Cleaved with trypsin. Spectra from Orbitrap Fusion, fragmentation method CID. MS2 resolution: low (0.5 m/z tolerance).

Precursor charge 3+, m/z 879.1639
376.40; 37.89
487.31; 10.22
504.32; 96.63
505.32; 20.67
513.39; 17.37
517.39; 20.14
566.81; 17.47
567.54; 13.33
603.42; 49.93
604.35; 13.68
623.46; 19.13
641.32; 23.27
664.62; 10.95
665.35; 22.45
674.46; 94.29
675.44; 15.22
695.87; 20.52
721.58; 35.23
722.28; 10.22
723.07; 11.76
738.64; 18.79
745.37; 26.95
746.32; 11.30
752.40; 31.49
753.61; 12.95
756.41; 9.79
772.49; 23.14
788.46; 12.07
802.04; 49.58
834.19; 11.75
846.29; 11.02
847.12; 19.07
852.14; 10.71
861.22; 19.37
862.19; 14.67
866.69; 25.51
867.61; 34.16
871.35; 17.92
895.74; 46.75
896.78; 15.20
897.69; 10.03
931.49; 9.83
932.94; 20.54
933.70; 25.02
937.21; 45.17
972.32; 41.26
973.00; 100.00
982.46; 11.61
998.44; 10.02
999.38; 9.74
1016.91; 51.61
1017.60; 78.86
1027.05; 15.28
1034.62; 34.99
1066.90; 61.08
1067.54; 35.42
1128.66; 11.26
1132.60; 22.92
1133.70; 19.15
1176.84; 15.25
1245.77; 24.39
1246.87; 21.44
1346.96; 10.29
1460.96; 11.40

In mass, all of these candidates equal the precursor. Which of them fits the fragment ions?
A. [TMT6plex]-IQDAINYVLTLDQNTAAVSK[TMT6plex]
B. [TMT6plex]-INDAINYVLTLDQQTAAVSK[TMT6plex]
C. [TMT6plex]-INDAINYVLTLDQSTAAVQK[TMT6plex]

Best fit: C
Totals of matched b and y ions: 3 for A, 10 for B and 15 for C.

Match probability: 99%
Ions assigned: 376.40 is y1, 487.31 is y2-NH3, 504.32 is y2, 505.32 is y2 13C, 603.42 is y3, 604.35 is y3 13C, 674.46 is y4, 675.44 is y4 13C, 695.87 is y11^2, 721.58 is b11-H2O^2, 745.37 is y5, 746.32 is y5 13C, 752.40 is y12^2, 756.41 is b5, 802.04 is y13^2, 852.14 is b13^2, 895.74 is b14^2, 931.49 is y15-H2O^2, 933.70 is y7, 937.21 is b15-H2O^2, 1016.91 is b17^2, 1066.90 is b18^2, 1132.60 is b8, 1133.70 is b8 13C, 1245.77 is b9, 1246.87 is b9 13C